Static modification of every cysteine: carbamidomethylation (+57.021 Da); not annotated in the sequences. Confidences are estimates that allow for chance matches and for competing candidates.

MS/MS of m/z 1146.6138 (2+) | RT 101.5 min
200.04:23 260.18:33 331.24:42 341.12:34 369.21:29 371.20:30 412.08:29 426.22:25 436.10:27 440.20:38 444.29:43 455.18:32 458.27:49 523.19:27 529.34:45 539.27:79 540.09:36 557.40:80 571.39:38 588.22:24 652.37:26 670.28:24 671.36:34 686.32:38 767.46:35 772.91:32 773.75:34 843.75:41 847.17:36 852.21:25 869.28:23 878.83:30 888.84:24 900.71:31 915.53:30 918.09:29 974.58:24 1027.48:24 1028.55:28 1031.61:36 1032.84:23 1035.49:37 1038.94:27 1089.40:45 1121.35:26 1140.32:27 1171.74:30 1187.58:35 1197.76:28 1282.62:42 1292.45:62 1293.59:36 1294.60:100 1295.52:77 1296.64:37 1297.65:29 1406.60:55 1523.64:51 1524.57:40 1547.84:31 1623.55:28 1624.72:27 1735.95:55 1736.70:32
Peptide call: VVTSGIIVDNPGLLEVFDNYK
ID confidence: very high, 99%
Elemental formula: C105H166N24O33; Theoretical neutral mass: 2291.2049 Da; Mass error: +3.5 ppm; Bonds covered: 9 of 20; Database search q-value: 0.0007; Source protein: 2-hydroxyglutaryl-CoA dehydratase D-component (hgdB, D6GTN6); Protein positions: 235-255; Organism: Filifactor alocis; Order taken from the database: V1-G5, D9-N10, G12-L13, L14-V16, D18-K21
Assigned peaks:
| m/z | ion |
|---|---|
| 369.21 | b4-H2O |
| 426.22 | b5-H2O |
| 444.29 | b5 |
| 529.34 | a6 |
| 539.27 | y4 |
| 540.09 | y4 13C |
| 557.40 | b6 |
| 652.37 | b7-H2O |
| 670.28 | b7 |
| 686.32 | y5 |
| 1027.48 | y8 |
| 1197.76 | y10 |
| 1294.60 | y11 |
| 1295.52 | y11 13C |
| 1523.64 | y13 |
| 1524.57 | y13 13C |
| 1735.95 | y15 |

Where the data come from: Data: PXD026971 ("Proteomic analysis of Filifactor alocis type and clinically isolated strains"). The analysed material came from Filifactor alocis. Plate-grown cells (FAA, anaerobic, 3 days) suspended in PBS, digested with PreOmics iST kit; nano-LC C18 (EASY-Spray) 110 min gradient, Orbitrap Fusion DDA, HCD ion trap MS/MS; pooled reference sample for Progenesis label-free quantification. The sample: material: cells; medium: fastidious anaerobe agar; time: 3 days; extract: tryptic digest (PreOmics iST). Protein digestion was performed with trypsin. Note that the data were acquired on Orbitrap Fusion with HCD fragmentation. Fragments were measured at unit resolution, so match them within 0.5 m/z.